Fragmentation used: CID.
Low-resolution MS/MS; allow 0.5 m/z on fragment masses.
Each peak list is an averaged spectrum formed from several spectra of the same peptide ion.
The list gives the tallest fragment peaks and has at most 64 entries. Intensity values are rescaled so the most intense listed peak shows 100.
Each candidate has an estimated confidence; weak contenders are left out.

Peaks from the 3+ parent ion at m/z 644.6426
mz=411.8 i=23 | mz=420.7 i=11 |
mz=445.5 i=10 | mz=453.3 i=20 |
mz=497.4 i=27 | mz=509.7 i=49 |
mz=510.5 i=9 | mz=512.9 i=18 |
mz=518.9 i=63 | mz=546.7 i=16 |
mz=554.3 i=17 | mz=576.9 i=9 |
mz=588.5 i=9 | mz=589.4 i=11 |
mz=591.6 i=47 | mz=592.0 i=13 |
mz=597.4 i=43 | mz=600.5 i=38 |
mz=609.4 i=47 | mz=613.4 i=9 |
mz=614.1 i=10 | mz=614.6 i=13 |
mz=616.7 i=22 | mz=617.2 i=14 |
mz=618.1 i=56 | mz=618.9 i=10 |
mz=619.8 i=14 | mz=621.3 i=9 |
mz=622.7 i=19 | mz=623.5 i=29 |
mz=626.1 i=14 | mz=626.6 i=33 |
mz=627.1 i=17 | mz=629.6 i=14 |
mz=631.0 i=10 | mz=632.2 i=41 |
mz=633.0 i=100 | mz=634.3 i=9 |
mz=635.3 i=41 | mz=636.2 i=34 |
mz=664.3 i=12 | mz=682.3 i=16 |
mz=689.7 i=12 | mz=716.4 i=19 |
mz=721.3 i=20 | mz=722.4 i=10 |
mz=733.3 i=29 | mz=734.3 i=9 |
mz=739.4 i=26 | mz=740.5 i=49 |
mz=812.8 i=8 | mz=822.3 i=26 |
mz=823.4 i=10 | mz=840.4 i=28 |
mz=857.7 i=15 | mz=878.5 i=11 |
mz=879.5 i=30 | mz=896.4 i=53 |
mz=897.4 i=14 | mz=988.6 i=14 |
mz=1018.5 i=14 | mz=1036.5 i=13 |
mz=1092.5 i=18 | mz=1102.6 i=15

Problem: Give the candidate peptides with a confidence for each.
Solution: LSGFDNVYPVTGQTYDR
ID confidence: 99%

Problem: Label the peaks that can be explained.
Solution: [(453.3, "y3"), (497.4, "b9^2"), (518.9, "y9^2"), (546.7, "b10^2"), (554.3, "y4"), (597.4, "b11^2"), (600.5, "y10^2"), (626.1, "b12^2"), (634.3, "b6"), (664.3, "y5-H2O"), (682.3, "y5"), (721.3, "y6-H2O"), (722.4, "y6-H2O 13C"), (733.3, "b7"), (734.3, "b7 13C"), (739.4, "y6"), (740.5, "b14^2"), (822.3, "b15^2 or y7-H2O"), (840.4, "y7"), (896.4, "b8"), (897.4, "b8 13C"), (1036.5, "y9"), (1092.5, "b10")]

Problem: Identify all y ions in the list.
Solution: y3, y4, y5, y6, y7, y9 and y10.